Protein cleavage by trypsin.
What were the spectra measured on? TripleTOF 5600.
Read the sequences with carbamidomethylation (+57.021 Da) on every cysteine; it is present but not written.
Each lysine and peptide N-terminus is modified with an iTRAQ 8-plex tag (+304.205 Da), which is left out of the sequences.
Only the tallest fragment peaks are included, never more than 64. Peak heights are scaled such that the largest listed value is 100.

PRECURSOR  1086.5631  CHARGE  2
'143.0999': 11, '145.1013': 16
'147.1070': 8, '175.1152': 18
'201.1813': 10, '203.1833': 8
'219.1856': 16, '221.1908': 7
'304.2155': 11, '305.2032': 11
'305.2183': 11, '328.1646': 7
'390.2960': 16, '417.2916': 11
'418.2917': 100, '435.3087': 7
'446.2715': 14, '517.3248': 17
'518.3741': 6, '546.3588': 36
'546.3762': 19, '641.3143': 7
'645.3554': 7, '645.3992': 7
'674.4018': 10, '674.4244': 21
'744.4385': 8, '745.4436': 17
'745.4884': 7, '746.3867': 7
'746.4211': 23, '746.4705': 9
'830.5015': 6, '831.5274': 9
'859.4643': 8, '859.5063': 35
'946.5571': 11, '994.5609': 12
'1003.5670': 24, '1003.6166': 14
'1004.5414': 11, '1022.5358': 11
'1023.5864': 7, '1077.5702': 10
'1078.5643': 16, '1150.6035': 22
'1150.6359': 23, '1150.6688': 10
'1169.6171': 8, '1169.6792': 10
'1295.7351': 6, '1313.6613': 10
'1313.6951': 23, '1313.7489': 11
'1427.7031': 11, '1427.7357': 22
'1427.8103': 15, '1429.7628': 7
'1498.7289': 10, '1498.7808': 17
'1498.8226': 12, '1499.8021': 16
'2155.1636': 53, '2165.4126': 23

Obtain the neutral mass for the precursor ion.
Multiplying (m/z − 1.00728) by 2 gives a neutral mass of 2171.112 Da.

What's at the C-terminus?
The residue is arginine (R).

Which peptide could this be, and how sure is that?
IQQANYFGSLTQASAIR (very high)

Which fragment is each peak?
418.2917 = b1, 546.3588 = b2, 859.5063 = b5, 1003.5670 = y10, 746.4211 = y7, 1150.6359 = y11, 1313.6951 = b9, 1427.7357 = y13, 674.4244 = b3, 745.4436 = b4, 1498.7808 = y14, 390.2960 = a1, 446.2715 = y4, 1004.5414 = b6-H2O, 946.5571 = y9, 1077.5702 = precursor-H2O^2, 1169.6171 = b7, 328.1646 = internal QQA, 645.3554 = y6, 518.3741 = a2

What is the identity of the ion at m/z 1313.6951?
Peak m/z 1313.6951 -> b9: the first 9 residues (IQQANYFGS), charge 1+.

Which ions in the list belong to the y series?
y4, y6, y7, y9, y10, y11, y13 and y14.

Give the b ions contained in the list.
b1, b2, b3, b4, b5, b7 and b9.

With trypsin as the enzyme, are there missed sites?
Missed cleavages: none.